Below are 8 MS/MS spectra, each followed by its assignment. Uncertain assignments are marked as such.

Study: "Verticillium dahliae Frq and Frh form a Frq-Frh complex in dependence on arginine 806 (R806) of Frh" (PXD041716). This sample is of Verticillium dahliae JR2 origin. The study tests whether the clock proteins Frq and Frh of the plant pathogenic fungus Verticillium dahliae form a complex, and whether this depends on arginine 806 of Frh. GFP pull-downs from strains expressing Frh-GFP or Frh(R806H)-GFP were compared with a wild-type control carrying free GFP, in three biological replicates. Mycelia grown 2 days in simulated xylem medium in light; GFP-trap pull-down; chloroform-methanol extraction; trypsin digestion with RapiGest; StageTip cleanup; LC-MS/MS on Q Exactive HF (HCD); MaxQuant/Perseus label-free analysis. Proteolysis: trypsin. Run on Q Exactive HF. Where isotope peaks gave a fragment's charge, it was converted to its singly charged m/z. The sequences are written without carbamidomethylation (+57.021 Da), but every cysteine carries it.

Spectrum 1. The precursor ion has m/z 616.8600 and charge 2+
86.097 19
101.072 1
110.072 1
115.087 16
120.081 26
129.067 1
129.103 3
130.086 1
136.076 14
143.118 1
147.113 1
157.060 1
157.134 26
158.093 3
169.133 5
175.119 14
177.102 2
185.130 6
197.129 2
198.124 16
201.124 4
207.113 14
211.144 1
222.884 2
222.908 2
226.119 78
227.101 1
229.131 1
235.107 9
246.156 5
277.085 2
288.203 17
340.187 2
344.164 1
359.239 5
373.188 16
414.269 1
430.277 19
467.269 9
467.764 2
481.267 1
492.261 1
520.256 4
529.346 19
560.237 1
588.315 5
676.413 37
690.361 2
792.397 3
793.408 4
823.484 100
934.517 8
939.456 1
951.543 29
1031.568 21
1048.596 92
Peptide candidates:
#1 ALPQFFVAIAR (confidence 0.99)
Formula: C60H93N15O13 | Theoretical neutral mass: 1231.7077 Da | Organism: Verticillium dahliae | Measured neutral mass: 1231.705 Da | Residues whose order the peaks leave open: A1-L2
Peak assignments: 86.10 = immonium L/I | 101.07 = immonium Q | 120.08 = immonium F | 157.13 = a2 | 158.09 = y1-NH3 | 175.12 = y1 | 185.13 = b2 | 198.12 = int PQ-CO | 211.14 = int LP | 226.12 = int PQ | 229.13 = y2-NH3 | 246.16 = y2 | 359.24 = y3 | 373.19 = int PQF | 430.28 = y4 | 467.76 = y8-NH3²⁺ | 520.26 = int PQFF | 529.35 = y5 | 676.41 = y6 | 690.36 = int PQFFVA | 823.48 = y7 | 934.52 = y8-NH3 | 951.54 = y8 | 1031.57 = y9-NH3 | 1048.60 = y9

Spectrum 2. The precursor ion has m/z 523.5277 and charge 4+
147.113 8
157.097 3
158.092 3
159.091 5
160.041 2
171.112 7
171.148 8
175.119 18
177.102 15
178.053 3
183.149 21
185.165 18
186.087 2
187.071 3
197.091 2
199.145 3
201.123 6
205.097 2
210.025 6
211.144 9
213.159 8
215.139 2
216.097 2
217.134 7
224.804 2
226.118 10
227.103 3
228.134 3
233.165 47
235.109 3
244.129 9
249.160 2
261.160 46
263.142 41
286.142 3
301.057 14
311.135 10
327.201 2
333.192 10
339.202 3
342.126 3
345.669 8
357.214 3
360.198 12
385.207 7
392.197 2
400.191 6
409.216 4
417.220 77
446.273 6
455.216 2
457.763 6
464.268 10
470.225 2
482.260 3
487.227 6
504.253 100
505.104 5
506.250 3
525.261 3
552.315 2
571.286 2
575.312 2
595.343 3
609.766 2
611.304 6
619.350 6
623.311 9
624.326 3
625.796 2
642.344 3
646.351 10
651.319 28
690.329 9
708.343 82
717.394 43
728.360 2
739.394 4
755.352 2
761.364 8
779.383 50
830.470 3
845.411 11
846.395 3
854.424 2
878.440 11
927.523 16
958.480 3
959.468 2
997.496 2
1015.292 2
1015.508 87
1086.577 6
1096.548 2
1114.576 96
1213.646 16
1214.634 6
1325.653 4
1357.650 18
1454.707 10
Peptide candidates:
#1 FLDKPEDIGVVVAGFSGGQR (confidence 0.99)
Formula: C94H147N25O29 | Theoretical neutral mass: 2090.0797 Da | Measured neutral mass: 2090.082 Da | Residues whose order the peaks leave open: F1-L2, D3-D7, G18-Q19
Peak assignments: 157.10 = int GV | 158.09 = y1-NH3 | 171.11 = int IG | 171.15 = int VV-CO | 175.12 = y1 | 177.10 = int GF-CO | 186.09 = int GQ | 199.15 = int VV | 205.10 = int GF | 227.10 = int PE | 228.13 = int VAG | 233.17 = a2 | 235.11 = int FS | 244.13 = b4-NH3²⁺ | 261.16 = b2 | 286.14 = int DIG | 327.20 = int VVAG | 345.67 = y7-H2O²⁺ | 357.21 = int LDK | 360.20 = y3 | 385.21 = int DIGV | 400.19 = y4-NH3 | 417.22 = y4 | 455.22 = int PEDI | 470.23 = int DKPE | 487.23 = y5-NH3 | 504.25 = y5 | 611.30 = int PEDIGV | 651.32 = y6 | 690.33 = y7-H2O | 708.34 = y7 | 761.36 = y8-H2O | 779.38 = y8 | 845.41 = b7 | 878.44 = y9 | 958.48 = b8 | 997.50 = b9-H2O | 1015.51 = b9 | 1086.58 = a10 | 1114.58 = b10 | 1213.65 = b11

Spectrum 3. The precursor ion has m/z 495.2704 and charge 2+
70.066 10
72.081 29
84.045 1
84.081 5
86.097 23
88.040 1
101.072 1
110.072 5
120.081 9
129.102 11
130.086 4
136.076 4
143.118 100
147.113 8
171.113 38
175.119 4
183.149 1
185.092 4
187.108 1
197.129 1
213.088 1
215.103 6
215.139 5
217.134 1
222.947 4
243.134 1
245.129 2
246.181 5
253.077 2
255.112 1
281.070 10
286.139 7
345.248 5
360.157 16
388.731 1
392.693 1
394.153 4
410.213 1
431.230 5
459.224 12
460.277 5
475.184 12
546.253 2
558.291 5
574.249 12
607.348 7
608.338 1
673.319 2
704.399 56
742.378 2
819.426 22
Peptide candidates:
#1 AVDPFDVVK (confidence 0.99)
Formula: C46H72N10O14 | Theoretical neutral mass: 988.5229 Da | Organism: Verticillium dahliae | Measured neutral mass: 988.526 Da | Residues whose order the peaks leave open: A1-V2
Peak assignments: 70.07 = immonium P | 72.08 = immonium V | 84.08 = immonium K-NH3 | 88.04 = immonium D | 120.08 = immonium F | 129.10 = y1-H2O | 130.09 = y1-NH3 | 143.12 = a2 | 147.11 = y1 | 171.11 = b2 | 185.09 = int DP-CO | 187.11 = int VD-CO | 213.09 = int DP | 215.10 = int VD | 217.13 = int PF-CO | 245.13 = int PF | 246.18 = y2 | 286.14 = b3 | 345.25 = y3 | 360.16 = int DPF | 410.21 = y7²⁺ | 459.22 = int VDPF | 460.28 = y4 | 475.18 = int DPFD | 558.29 = int PFDVV | 607.35 = y5 | 704.40 = y6 | 819.43 = y7

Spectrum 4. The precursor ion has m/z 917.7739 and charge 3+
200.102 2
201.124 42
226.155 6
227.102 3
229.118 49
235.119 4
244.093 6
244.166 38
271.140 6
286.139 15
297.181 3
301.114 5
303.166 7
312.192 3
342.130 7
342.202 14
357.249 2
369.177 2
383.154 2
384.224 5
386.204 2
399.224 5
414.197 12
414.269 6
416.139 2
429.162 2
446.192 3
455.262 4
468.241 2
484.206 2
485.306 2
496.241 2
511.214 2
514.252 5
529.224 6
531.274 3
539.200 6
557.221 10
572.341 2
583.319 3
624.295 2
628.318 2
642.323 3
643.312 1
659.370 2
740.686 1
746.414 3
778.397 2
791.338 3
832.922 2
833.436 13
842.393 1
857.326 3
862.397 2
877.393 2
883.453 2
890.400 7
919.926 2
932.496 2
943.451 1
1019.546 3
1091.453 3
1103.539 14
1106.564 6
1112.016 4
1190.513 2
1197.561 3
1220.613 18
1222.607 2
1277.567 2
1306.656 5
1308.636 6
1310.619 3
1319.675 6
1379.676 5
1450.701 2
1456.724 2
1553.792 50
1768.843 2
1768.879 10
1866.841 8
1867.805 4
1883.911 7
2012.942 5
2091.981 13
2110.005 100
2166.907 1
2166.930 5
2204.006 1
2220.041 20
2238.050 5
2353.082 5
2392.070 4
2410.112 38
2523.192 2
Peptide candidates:
#1 DLIGDQPEDSQPHVNSSVSSSSAGLPK (confidence 0.99)
Formula: C114H183N33O46 | Theoretical neutral mass: 2750.2995 Da | Measured neutral mass: 2750.300 Da | Residues whose order the peaks leave open: D1-L2, S10-Q11, P26-K27
Peak assignments: 201.12 = a2 | 226.16 = y2-H2O | 227.10 = int PE | 229.12 = b2 | 235.12 = int PH | 244.09 = int DQ | 244.17 = y2 | 286.14 = int IGD | 301.11 = int GDQ | 342.13 = int PED | 342.20 = b3 | 357.25 = y3 | 399.22 = b4 | 414.20 = int IGDQ | 414.27 = y4 | 429.16 = int PEDS | 485.31 = y5 | 496.24 = b5-H2O | 514.25 = b5 | 557.22 = int PEDSQ | 572.34 = y6 | 624.30 = b6-H2O | 659.37 = y7 | 832.92 = y17-NH3²⁺ | 833.44 = y9 | 932.50 = y10 | 1019.55 = y11 | 1106.56 = y12 | 1220.61 = y13 | 1277.57 = b12-H2O | 1319.68 = y14 | 1456.72 = y15 | 1553.79 = y16 | 1768.88 = y18 | 1883.91 = y19 | 2012.94 = y20 | 2091.98 = y21-H2O | 2110.01 = y21 | 2220.04 = y22-H2O | 2238.05 = y22 | 2353.08 = y23 | 2410.11 = y24 | 2523.19 = y25

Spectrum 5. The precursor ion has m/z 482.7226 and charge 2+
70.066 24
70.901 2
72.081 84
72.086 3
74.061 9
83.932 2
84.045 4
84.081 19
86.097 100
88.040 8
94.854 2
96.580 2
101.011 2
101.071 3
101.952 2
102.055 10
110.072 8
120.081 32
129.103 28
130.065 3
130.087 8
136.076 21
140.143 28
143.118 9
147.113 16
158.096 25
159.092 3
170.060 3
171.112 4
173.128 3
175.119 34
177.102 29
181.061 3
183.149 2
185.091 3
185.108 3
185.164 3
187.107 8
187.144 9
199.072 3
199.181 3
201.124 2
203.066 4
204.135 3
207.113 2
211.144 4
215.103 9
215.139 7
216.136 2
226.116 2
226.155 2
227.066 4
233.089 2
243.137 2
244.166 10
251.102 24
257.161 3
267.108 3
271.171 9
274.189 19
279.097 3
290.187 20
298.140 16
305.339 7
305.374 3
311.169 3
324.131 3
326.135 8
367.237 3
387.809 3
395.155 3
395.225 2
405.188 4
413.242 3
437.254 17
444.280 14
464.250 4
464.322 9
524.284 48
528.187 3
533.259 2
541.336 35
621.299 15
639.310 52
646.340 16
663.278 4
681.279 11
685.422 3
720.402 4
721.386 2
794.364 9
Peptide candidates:
#1 [Gln->pyro-Glu]-QDVDSYVR (confidence 0.99)
Formula: C41H61N11O16 | Theoretical neutral mass: 963.4298 Da | Organism: Verticillium dahliae | Measured neutral mass: 963.431 Da | Residues whose order the peaks leave open: Q1-D2
Peak assignments: 72.08 = immonium V | 84.05 = a1 | 88.04 = immonium D | 101.07 = immonium Q | 136.08 = immonium Y | 175.12 = y1 | 199.07 = a2 | 227.07 = b2 | 257.16 = y2-NH3 | 274.19 = y2 | 298.14 = a3 | 326.14 = b3 | 437.25 = y3 | 524.28 = y4 | 621.30 = y5-H2O | 639.31 = y5

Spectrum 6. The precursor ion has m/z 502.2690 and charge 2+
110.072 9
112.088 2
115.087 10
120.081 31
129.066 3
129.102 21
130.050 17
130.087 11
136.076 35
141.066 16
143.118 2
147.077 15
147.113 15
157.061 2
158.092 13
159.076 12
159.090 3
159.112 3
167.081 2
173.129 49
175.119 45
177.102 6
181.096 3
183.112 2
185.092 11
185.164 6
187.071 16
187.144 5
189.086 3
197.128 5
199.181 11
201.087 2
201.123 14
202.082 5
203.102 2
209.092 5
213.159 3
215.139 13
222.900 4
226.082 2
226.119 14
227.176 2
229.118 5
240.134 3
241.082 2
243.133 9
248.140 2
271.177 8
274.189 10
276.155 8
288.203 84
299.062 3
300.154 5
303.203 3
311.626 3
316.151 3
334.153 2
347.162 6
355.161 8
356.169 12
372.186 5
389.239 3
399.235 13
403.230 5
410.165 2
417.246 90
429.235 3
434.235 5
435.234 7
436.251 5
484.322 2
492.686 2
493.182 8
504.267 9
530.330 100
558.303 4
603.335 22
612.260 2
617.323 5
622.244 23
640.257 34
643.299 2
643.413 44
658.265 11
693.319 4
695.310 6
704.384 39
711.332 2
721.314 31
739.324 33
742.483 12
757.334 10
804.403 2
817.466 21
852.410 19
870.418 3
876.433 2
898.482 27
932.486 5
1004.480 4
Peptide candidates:
#1 ADLTVDIEK (confidence 0.90)
Formula: C43H74N10O17 | Theoretical neutral mass: 1002.5233 Da | Organism: Verticillium dahliae | Measured neutral mass: 1002.523 Da | Residues whose order the peaks leave open: none
Peak assignments: 129.10 = y1-H2O | 130.09 = y1-NH3 | 147.11 = y1 | 159.08 = a2 | 187.07 = b2 | 276.16 = y2 | 300.15 = b3 | 389.24 = y3 | 504.27 = y4 | 603.34 = y5 | 704.38 = y6 | 817.47 = y7 | 932.49 = y8

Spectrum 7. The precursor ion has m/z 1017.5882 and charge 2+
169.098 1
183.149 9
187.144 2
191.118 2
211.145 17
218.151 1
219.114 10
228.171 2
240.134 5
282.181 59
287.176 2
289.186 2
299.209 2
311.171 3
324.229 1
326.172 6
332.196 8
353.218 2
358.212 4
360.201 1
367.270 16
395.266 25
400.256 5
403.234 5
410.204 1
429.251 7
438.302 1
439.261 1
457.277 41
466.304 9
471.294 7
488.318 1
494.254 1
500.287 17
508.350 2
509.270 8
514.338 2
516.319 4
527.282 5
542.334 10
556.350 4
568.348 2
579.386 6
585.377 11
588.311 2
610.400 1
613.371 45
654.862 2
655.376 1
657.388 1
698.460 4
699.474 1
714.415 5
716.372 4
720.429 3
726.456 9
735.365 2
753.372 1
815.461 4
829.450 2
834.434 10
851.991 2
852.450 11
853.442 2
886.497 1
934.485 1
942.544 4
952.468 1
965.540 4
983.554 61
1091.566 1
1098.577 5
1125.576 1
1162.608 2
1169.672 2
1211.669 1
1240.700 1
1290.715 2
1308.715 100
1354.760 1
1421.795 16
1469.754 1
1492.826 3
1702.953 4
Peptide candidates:
#1 FALPLALPLDPATGTVPAAAK (confidence 0.99)
Formula: C96H156N22O26 | Theoretical neutral mass: 2033.1561 Da | Organism: Verticillium dahliae | Measured neutral mass: 2033.162 Da | Residues whose order the peaks leave open: F1-A2, P17-A18, A20-K21
Peak assignments: 169.10 = int PA | 183.15 = int LP-CO | 191.12 = a2 | 211.15 = int LP | 218.15 = y2 | 219.11 = b2 | 240.13 = int PAA | 282.18 = int ALP | 289.19 = y3 | 311.17 = int PAAA | 324.23 = int LPL | 326.17 = int PLD | 332.20 = b3 | 395.27 = int ALPL | 429.25 = b4 | 457.28 = y5 | 514.34 = a5 | 527.28 = int PATGTV | 542.33 = b5 | 556.35 = y6 | 585.38 = a6 | 613.37 = b6 | 654.86 = y14²⁺ | 657.39 = y7 | 698.46 = a7 | 714.42 = y8 | 726.46 = b7 | 815.46 = y9 | 851.99 = y18²⁺ | 886.50 = y10 | 965.54 = y11-H2O | 983.55 = y11 | 1098.58 = y12 | 1211.67 = y13 | 1290.72 = y14-H2O | 1308.72 = y14 | 1421.80 = y15 | 1492.83 = y16 | 1702.95 = y18

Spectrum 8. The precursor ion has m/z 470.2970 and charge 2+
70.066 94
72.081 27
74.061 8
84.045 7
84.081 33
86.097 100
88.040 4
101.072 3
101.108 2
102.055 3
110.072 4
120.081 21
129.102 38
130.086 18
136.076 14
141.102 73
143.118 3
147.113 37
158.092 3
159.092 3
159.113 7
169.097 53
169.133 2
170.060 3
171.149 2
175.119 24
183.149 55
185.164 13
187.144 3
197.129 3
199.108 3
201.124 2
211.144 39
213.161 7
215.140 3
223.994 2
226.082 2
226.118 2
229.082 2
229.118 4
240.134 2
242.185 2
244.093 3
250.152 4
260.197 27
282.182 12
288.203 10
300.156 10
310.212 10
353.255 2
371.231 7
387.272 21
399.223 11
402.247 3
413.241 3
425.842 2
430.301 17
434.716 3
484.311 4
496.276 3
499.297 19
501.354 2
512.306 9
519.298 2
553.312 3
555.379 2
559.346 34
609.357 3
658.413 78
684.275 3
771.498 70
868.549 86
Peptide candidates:
#1 APILALVDK (confidence 0.80)
Measured neutral mass: 938.579 Da
Peak assignments: 70.07 = immonium P | 72.08 = immonium V | 84.08 = immonium K-NH3 | 86.10 = immonium L/I | 88.04 = immonium D | 101.11 = immonium K | 129.10 = y1-H2O | 130.09 = y1-NH3 | 141.10 = a2 | 147.11 = y1 | 169.10 = b2 | 183.15 = int PI-CO | 185.16 = int LV-CO | 211.14 = int PI | 213.16 = int LV | 282.18 = b3 | 399.22 = int ALVD | 658.41 = y6 | 771.50 = y7 | 868.55 = y8